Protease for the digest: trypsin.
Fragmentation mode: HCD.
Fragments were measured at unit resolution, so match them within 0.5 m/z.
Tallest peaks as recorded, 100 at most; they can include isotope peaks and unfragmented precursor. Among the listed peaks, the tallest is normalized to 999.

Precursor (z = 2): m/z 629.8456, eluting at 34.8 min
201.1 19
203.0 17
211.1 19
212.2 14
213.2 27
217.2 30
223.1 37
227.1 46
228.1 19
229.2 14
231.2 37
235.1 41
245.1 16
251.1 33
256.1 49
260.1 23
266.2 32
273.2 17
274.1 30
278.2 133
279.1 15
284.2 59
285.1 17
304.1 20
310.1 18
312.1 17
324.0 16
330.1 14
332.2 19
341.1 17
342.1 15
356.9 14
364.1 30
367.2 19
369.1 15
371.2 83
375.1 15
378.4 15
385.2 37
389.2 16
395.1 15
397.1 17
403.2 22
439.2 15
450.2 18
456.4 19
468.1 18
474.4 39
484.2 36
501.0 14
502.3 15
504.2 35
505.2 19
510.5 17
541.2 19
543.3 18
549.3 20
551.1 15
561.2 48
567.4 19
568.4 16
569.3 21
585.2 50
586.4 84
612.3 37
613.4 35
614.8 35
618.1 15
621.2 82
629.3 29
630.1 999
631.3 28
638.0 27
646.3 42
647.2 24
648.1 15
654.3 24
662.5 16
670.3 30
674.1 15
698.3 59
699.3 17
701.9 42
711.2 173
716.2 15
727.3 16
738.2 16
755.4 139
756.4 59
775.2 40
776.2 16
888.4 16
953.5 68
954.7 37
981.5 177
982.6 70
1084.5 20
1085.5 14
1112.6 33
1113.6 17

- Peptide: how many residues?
  The peptide is 11 residues long.

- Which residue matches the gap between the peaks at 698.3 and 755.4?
  gap=57.1; residue=glycine (G); residue mass=57.0

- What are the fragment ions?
  - b2+, 256.1
- y2-H2O+, 260.1
- y2+, 278.2
- b3+, 371.2
- b4+, 484.2
- y9++, 502.3
- y4+, 504.2
- y5+, 561.2
- b5+, 585.2
- b6+, 698.3
- b6+ iso1, 699.3
- b7+, 755.4
- b7+ iso1, 756.4
- y8+, 888.4
- b9+, 981.5
- b9+ iso1, 982.6

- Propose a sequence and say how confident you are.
  1. RVDITLGPEMK	high, 99%

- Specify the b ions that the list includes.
  b2, b3, b4, b5, b6, b7 and b9.